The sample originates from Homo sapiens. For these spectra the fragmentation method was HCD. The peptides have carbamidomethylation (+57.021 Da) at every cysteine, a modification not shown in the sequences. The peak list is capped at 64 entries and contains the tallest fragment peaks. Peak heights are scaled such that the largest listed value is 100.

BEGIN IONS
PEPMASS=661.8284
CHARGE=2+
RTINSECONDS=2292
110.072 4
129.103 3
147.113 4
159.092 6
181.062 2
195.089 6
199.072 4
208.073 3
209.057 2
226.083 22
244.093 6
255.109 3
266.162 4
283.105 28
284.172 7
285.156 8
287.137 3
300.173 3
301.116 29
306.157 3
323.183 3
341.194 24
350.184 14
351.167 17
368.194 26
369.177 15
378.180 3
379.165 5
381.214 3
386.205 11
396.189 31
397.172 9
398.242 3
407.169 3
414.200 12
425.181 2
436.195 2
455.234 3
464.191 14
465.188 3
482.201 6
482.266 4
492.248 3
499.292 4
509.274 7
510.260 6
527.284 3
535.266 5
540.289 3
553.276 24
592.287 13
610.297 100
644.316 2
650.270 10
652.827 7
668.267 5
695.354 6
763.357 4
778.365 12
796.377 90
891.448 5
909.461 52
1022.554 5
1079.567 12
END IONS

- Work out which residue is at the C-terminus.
  Lysine [K].

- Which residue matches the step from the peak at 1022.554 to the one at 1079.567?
  That is a gap of 57.013, so it matches glycine (G) (residue mass 57.021).

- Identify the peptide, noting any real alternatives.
  ENGLLWGPDGHK
How sure: very strong
Alternative assignments: n/a

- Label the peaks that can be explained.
  m/z 147.113: y1
m/z 284.172: y2
m/z 341.194: y3
m/z 553.276: y5
m/z 610.297: y6
m/z 796.377: y7
m/z 909.461: y8
m/z 455.234: y8^2+
m/z 1022.554: y9
m/z 1079.567: y10
m/z 540.289: y10^2+
m/z 244.093: b2
m/z 301.116: b3
m/z 414.200: b4
m/z 527.284: b5
m/z 129.103: y1-H2O
m/z 266.162: y2-H2O
m/z 323.183: y3-H2O
m/z 535.266: y5-H2O
m/z 592.287: y6-H2O
m/z 778.365: y7-H2O
m/z 891.448: y8-H2O
m/z 226.083: b2-H2O
m/z 283.105: b3-H2O
m/z 396.189: b4-H2O
m/z 397.172: b4-NH3
m/z 509.274: b5-H2O
m/z 510.260: b5-NH3
m/z 695.354: b6-H2O
m/z 386.205: a4
m/z 499.292: a5
m/z 652.827: prec-H2O^2+
m/z 195.089: int GH
m/z 285.156: int NGL
m/z 300.173: int LW
m/z 398.242: int NGLL
m/z 407.169: int PDGH
m/z 110.072: imm. H
m/z 159.092: imm. W

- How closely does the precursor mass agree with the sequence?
  Calculation gives m/z 661.8280, hence an error of +0.6 ppm.